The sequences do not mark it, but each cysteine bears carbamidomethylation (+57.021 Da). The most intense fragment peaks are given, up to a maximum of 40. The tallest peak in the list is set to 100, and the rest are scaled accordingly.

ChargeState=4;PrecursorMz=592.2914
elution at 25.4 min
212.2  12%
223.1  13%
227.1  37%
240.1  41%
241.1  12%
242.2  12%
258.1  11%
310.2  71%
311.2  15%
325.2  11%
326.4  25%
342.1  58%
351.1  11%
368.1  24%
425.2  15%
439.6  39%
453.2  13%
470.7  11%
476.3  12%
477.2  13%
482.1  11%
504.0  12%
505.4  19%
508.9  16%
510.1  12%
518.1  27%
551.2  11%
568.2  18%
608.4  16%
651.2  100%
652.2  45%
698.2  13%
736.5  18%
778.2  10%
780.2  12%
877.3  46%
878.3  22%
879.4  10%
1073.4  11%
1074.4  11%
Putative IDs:
  EQQAGHTYHIKPVPEPEDYK	90%
PTMs: none; Elemental formula: C106H156N28O34; Explained intensity: 44%; Backbone bonds with an ion: 6 of 19; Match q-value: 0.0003; From protein: Isochorismate synthase DhbC (dhbC, P45744)
Fragment ions: 240.1: b2-H2O, 258.1: b2, 310.2: y2, 326.4: b6²⁺ or y5²⁺, 368.1: b3-H2O, 425.2: y3, 651.2: y5 or b6, 736.5: b13-H2O²⁺, 780.2: y6, 877.3: y7, 878.3: y7 iso1, 1073.4: y9

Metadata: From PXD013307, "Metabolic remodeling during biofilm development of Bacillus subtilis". Biological source: Bacillus subtilis subsp. subtilis NCIB 3610 = ATCC 6051 = DSM 10. The sample: strain: NCIB 3610; material: pellicle biofilm cells; time: 28 h. Protease used: trypsin. Note that fragmentation was by HCD. Fragment m/z values are accurate only to about 0.5.